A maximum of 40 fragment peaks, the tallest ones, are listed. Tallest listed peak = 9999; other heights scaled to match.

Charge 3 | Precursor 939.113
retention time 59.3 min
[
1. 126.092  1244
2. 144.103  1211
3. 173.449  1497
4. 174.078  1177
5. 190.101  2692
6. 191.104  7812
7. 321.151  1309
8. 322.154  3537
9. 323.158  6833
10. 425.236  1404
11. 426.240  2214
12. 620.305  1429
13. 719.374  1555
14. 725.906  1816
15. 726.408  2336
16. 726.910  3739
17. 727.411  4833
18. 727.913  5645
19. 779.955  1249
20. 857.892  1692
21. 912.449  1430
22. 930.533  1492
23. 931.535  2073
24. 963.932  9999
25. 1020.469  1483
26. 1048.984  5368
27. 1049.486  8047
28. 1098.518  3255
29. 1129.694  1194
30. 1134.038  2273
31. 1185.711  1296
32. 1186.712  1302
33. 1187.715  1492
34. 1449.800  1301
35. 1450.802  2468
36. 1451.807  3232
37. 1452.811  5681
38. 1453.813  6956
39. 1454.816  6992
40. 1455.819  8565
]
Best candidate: GYASGLAVGLPDGQMGNSEVGHLNMGAGR (favoured); else GYASGLAVGLPDGQMGNSEVGHMNIGAGR (outside chance)
Interpreted peaks under the best match:
b7: 620.305
b8: 719.374
y17^2: 857.892
y9: 912.449
y19^2: 963.932
y20^2: 1020.469
y21^2: 1048.984
b22^2: 1049.486
y22^2: 1098.518
y23^2: 1134.038

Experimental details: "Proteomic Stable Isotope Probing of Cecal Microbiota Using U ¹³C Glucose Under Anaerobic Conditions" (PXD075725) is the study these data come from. Conditions of this sample: organism: mouse cecal microbiota; treatment: 100% U-13C glucose labelling; medium: deoxygenated M9 medium with 0.3 g/L sodium thioglycolate; setting: anaerobic incubation. Protease used: trypsin. The instrument in this experiment was Orbitrap Fusion Lumos; ions were fragmented by HCD.